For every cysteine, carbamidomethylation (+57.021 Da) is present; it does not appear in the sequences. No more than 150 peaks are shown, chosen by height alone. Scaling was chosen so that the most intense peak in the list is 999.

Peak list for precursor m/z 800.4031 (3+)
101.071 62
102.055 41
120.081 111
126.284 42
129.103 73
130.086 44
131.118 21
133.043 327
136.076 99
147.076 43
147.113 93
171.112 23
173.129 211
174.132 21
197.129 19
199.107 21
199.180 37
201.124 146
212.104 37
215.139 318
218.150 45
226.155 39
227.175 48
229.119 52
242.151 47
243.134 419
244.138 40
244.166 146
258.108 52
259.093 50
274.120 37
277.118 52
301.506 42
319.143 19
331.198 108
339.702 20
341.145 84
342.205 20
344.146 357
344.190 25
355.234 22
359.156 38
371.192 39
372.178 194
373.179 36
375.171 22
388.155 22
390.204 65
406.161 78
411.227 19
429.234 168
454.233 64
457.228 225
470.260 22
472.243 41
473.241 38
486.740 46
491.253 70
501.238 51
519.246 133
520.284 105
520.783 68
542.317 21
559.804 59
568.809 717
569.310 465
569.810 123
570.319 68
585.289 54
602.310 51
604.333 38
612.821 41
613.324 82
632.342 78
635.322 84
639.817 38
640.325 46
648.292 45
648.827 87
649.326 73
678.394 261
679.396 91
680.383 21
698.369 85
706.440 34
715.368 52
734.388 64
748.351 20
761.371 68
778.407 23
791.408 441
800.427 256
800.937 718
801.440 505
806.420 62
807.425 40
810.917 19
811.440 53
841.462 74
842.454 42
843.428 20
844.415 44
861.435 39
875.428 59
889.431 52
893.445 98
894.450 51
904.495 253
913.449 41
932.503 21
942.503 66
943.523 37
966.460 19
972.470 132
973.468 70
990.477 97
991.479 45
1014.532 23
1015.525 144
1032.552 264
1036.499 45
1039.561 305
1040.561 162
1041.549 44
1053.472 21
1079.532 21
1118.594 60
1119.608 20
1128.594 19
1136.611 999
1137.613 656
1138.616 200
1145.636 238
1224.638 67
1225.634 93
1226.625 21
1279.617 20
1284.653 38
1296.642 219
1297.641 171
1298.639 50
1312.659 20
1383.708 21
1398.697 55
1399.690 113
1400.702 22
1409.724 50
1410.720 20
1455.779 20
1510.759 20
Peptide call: IEEFLEQTLCPPTYPHLSPK
Probability: 0.99
Also possible: none
Mods: only the fixed ones
Molecular formula: C110H167N25O33S
Intensity explained: 59%
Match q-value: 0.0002
Precursor neutral mass: 2398.187 Da
Ion assignments:
101.071,Q immonium
102.055,E immonium
120.081,F immonium
129.103,y1-H2O
130.086,y1-NH3
133.043,C(cam) immonium
136.076,Y immonium
147.113,y1
171.112,PT-CO internal
173.129,LS-CO internal
174.132,LS-CO internal M+1
199.107,PT internal
201.124,LS internal
215.139,a2
226.155,y2-H2O
243.134,b2
244.138,b2 M+1
244.166,y2
258.108,EQ internal
259.093,EE internal
274.120,LC internal
277.118,EF internal
331.198,y3
339.702,y6^2
341.145,EQT-H2O internal
359.156,EQT internal
371.192,LEQ internal
372.178,b3
373.179,b3 M+1
375.171,TLC internal
390.204,EFL internal
406.161,EEF internal
472.243,LEQT internal
491.253,a4
501.238,b4-H2O
519.246,b4
520.284,y9^2
520.783,y9^2 M+1
559.804,y10-H2O^2
568.809,y10^2
569.310,y10^2 M+1
569.810,y10^2 M+2
639.817,y11-H2O^2
648.827,y11^2
649.326,y11^2 M+1
678.394,y6
679.396,y6 M+1
761.371,b6
810.917,y14-H2O^2
841.462,y7
861.435,a7
875.428,y15-H2O^2
889.431,b7
942.503,y8
972.470,b8-H2O
973.468,b8-H2O M+1
990.477,b8
991.479,b8 M+1
1039.561,y9
1040.561,y9 M+1
1118.594,y10-H2O
1136.611,y10
1137.613,y10 M+1
1138.616,y10 M+2
1279.617,y11-NH3
1296.642,y11
1297.641,y11 M+1
1298.639,y11 M+2
1409.724,y12
1410.720,y12 M+1
1510.759,y13

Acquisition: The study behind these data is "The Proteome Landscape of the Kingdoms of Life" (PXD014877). Conditions of this sample: organism: Gallus gallus; fraction: high-pH fraction 7. Digested with trypsin. Setup: Q Exactive, HCD.